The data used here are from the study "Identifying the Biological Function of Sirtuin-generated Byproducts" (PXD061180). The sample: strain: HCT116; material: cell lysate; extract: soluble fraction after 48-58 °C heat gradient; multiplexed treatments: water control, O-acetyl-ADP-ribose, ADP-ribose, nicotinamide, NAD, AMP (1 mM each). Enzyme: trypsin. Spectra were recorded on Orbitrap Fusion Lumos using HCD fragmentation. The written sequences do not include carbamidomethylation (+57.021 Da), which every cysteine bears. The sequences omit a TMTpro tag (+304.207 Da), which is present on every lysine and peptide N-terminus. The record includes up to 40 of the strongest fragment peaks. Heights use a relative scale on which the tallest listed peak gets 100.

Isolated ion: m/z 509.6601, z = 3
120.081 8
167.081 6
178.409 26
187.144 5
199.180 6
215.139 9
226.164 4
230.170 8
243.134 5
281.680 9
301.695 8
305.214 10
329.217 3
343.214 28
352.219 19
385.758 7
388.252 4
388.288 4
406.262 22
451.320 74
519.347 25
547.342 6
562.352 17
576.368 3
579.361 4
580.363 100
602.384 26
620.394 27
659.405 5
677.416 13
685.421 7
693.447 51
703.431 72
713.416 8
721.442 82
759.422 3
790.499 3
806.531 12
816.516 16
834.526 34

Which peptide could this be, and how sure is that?
TLTTLLEK
Assignment confidence: 99%

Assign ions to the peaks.
187.14 [LT-CO internal], 215.14 [LT internal], 226.16 [y1^2+], 243.13 [LE internal], 281.68 [y2-H2O^2+], 305.21 [intact tag], 406.26 [b1], 451.32 [y1], 519.35 [b2], 562.35 [y2-H2O], 580.36 [y2], 602.38 [b3-H2O], 620.39 [b3], 693.45 [y3], 703.43 [b4-H2O], 721.44 [b4], 806.53 [y4], 816.52 [b5-H2O], 834.53 [b5]